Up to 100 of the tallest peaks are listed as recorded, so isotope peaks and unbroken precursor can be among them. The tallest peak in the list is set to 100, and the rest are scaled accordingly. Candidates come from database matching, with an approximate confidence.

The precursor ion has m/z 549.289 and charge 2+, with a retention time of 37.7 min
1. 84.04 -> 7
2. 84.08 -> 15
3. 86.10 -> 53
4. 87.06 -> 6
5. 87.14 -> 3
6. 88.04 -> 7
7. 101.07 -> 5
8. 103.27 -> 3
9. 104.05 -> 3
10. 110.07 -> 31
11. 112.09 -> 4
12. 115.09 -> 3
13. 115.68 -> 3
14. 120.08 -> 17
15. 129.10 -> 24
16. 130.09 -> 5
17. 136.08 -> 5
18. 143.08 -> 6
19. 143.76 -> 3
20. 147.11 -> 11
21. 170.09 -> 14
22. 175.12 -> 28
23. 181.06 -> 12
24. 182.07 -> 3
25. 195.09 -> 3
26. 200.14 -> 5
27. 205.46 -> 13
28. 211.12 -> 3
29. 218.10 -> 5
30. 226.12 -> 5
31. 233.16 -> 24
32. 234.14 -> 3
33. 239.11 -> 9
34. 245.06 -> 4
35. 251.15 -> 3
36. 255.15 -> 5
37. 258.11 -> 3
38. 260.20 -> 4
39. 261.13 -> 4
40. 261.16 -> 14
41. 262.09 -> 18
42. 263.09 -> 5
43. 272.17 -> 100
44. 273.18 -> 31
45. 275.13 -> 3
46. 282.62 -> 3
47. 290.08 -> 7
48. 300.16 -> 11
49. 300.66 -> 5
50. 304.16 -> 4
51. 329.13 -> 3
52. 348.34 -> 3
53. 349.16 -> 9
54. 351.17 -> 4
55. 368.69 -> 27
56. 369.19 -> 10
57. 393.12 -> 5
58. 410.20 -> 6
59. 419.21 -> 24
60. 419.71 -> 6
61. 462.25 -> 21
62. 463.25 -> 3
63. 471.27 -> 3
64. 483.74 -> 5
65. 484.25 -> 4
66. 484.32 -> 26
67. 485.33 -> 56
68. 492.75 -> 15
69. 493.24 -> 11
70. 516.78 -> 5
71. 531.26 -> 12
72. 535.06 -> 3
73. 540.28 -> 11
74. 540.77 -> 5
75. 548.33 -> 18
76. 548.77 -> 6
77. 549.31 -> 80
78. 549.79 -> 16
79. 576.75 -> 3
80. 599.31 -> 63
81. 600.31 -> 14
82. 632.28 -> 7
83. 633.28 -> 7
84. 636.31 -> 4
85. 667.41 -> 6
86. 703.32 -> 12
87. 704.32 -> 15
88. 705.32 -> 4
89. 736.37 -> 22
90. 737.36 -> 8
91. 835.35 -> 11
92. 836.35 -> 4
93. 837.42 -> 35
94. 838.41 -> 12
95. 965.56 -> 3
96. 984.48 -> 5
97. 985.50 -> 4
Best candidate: IFTHHLC[+71.0371]R
How sure: 90%
Also possible: none found
Bonds covered: 7 of 7
Source protein: Myb-binding protein 1A (MYBBP1A, Q9BQG0)
Location: 878-885
Organism: Homo sapiens
Order not shown by the fragments: none
Labelled peaks:
599.31 y4
86.10 L/I immonium
837.42 y6
110.07 H immonium
175.12 y1
368.69 y5++
233.16 a2
419.21 y6++
736.37 y5
462.25 y3
120.08 F immonium
492.75 y7++
261.16 b2
600.31 y4 iso1
540.28 precursor-H2O++
300.16 y4++
493.24 y7++ iso1
369.19 y5++ iso1
239.11 internal TH
349.16 y2
737.36 y5 iso1
410.20 y6-H2O++
419.71 y6++ iso1
300.66 y4++ iso1
483.74 y7-H2O++
984.48 y7
112.09 R-NH3 immonium
636.31 b5
211.12 internal TH-CO
275.13 internal HH
251.15 internal HL

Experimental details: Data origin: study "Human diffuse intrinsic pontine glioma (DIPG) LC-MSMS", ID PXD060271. Origin (species): Homo sapiens. The sample: material: cells; extract: anti-Flag immunoprecipitation. Digestion: trypsin. Spectra were acquired by HCD fragmentation; the instrument was Q Exactive HF.